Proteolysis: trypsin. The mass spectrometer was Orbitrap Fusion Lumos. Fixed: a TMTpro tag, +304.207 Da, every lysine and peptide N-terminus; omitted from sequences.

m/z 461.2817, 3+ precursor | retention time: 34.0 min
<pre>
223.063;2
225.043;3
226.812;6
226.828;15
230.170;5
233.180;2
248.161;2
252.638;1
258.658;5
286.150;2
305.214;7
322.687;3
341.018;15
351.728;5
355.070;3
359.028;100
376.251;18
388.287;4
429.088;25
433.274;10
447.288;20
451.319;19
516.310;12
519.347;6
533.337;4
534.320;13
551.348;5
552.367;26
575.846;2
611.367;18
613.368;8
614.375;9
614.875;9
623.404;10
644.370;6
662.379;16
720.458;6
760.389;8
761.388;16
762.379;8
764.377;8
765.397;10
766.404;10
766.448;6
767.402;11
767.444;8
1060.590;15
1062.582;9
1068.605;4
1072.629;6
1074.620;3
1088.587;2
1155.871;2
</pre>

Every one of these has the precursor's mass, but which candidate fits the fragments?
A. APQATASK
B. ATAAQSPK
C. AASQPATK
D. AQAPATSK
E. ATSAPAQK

C, namely AASQPATK.

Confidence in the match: high, 99%
Explained peaks: 552.367 y2, 447.288 b2, 451.319 y1, 376.251 b1, 662.379 b4, 534.320 b3, 516.310 b3-H2O, 623.404 y3, 305.214 cleaved tag, 720.458 y4, 644.370 b4-H2O, 351.728 y4-H2O²⁺